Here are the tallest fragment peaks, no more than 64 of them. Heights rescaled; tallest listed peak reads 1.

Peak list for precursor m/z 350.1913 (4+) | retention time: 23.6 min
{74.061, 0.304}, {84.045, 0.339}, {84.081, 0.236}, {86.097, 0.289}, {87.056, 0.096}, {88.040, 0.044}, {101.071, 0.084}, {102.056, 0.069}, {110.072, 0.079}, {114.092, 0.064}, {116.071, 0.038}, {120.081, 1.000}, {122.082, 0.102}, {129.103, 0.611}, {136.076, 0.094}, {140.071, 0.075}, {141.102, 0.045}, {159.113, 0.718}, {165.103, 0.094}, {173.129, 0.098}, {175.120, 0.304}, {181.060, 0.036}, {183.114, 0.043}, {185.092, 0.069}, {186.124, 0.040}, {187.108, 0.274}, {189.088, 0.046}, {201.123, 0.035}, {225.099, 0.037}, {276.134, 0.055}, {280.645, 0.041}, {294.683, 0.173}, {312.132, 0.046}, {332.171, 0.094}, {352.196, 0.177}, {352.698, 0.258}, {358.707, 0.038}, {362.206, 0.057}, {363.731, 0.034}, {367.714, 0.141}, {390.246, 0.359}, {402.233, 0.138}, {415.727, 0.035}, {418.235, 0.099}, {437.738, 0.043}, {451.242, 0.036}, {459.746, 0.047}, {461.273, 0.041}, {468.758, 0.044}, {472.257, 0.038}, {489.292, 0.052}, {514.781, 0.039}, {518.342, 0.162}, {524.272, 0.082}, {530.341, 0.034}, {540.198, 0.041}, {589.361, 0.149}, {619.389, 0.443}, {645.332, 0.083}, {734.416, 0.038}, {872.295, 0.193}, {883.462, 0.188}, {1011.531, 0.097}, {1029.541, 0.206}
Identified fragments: 74.061 imm. T; 84.045 imm. Q-NH3; 84.081 imm. K-NH3; 88.040 imm. D; 101.071 imm. Q; 120.081 imm. F; 159.113 a2; 175.120 y1; 187.108 b2; 276.134 int FQ; 358.707 y6-H2O²⁺; 367.714 y6²⁺; 390.246 y3; 418.235 y7²⁺; 468.758 y8²⁺; 518.342 y4; 524.272 y9-NH3²⁺; 619.389 y5; 734.416 y6
Sequence: SVFQTTDTKSKR (confidence 99%)
Modifications: none | Formula: C59H100N18O21 | Error: +3.6 ppm | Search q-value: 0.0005 | From protein: Short coiled-coil protein (SCOC, Q9UIL1) | Protein positions: 147-158 | Protein's organism: Homo sapiens | Precursor neutral mass: 1396.736 Da | Stretches of unproven order: S1-V2, F3-Q4, S10-K11

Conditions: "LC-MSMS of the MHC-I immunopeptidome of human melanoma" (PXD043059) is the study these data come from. The sample analysed here came from Homo sapiens. Sample conditions: extract: MHC class I immunoprecipitated peptides. Measurement was carried out with no protease digestion. Measurements were performed with orbitrap as the instrument.